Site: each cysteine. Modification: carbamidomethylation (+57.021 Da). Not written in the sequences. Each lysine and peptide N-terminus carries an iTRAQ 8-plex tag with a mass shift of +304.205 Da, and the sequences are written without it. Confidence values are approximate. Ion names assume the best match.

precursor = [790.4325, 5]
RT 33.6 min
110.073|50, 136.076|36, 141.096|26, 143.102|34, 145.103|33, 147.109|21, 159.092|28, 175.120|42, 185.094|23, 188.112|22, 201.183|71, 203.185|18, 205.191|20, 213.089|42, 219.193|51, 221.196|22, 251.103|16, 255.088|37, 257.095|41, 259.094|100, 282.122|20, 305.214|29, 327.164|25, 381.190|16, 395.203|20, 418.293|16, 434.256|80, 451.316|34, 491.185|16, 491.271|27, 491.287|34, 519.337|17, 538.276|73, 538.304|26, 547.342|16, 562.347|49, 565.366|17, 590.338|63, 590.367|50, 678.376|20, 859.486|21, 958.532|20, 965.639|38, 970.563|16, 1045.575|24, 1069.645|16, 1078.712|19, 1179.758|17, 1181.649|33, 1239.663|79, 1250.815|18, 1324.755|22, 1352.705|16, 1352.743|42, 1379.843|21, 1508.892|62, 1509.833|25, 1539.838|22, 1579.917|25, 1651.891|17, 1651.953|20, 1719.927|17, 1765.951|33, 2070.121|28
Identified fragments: 175.120 (y1 +R), 538.276 (y4 +PHE), 970.563 (y5 +K), 1069.645 (y6 +V), 1508.892 (y10), 1579.917 (y11 +A), 2070.121 (y15), 434.256 (b1 +E), 491.271 (b2 +G), 590.338 (b3 +V), 859.486 (b6 +PTA), 958.532 (b7 +V), 1045.575 (b8 +S), 1239.663 (b10 +HG), 1352.743 (b11 +L), 1651.891 (b13 +WL), 1765.951 (b14 +N), 562.347 (a3), 1324.755 (a11), 213.089 (internal PD), 327.164 (internal PTQ), 381.190 (internal VSHG), 395.203 (internal AVSH), 110.073 (imm(H)), 136.076 (imm(Y)), 159.092 (imm(W)), 305.214 (tag ion)
Top candidate: EGVPTAVSHGLWLNIPDYDAPTQLVKPHER
Certainty: near certain, 99%
Other contenders: none
Chemical formula: C165[13C]14H279N47[15N]2O51 | Cleavages seen: 17 of 29 | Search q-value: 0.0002 | Protein: UDP-arabinopyranose mutase (Ahy_A05g024137, A0A445D5H5) | Residues: 164-193 | Precursor neutral mass: 3947.126 Da

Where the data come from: The sample was sourced from Arachis hypogaea. Experimental condition: run type: fraction series; material: shell; extract: high-pH reversed-phase peptide fraction; itraq channels: mixed treatment conditions. Peptides were generated by digestion with trypsin. Instrument | TripleTOF 5600.